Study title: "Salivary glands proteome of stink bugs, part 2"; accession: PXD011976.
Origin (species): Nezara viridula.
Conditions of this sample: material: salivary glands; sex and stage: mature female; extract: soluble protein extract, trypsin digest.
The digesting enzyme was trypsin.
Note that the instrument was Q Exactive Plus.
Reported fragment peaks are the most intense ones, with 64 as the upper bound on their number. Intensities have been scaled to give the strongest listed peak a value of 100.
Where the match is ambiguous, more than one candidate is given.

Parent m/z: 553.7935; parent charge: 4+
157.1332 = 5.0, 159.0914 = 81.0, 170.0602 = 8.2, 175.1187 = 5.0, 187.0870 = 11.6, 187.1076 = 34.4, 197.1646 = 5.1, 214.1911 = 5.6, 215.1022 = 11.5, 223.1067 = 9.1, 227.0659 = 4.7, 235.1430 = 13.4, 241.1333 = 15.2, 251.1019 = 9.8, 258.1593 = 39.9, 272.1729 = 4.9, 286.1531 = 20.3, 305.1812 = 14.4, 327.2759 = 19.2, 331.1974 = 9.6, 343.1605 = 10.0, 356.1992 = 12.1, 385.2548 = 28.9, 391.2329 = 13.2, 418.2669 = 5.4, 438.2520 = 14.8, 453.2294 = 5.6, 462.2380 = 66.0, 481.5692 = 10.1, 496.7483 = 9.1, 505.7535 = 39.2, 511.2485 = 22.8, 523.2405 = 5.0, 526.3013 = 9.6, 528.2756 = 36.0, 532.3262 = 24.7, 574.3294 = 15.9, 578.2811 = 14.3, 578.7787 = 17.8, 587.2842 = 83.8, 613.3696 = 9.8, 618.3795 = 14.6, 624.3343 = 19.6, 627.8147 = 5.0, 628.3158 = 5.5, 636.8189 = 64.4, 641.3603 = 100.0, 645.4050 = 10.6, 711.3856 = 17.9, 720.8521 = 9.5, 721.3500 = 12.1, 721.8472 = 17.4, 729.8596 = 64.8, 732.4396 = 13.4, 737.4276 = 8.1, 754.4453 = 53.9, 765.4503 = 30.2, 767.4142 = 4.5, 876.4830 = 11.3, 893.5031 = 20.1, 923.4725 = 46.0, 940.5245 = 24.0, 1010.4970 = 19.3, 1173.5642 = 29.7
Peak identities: 331.20 y3 | 574.33 y5 | 711.39 y6 | 356.20 y6^2 | 923.47 y8 | 462.24 y8^2 | 1010.50 y9 | 505.75 y9^2 | 1173.56 y10 | 587.28 y10^2 | 636.82 y11^2 | 729.86 y12^2 | 528.28 b5 | 641.36 b6 | 754.45 b7 | 940.52 b8 | 453.23 y8-18^2 | 496.75 y9-18^2 | 578.28 y10-18^2 | 627.81 y11-18^2 | 720.85 y12-18^2 | 721.35 y12-17^2 | 511.25 b5-17 | 624.33 b6-17 | 613.37 a6 | 223.11 int. YS-28 | 251.10 int. YS | 258.16 int. WV-28 | 286.15 int. WV | 343.16 int. LDN | 159.09 imm(W) | 578.78 y10-18^2 iso1 | 628.32 y11-18^2 iso1 | 721.85 y12-17^2 iso1
Leading candidate: KGLDNLLWVYSPDHSRPSK (prob. 99%)
Modifications: none | Chemical formula: C100H154N28O29 | Error: +0.6 ppm | Share of listed intensity explained: 72% | Bond coverage: 10 of 18 | Precursor neutral mass: 2211.145 Da | Residues the ladder does not order: K1-N5, P12-D13, S15-R16, P17-K19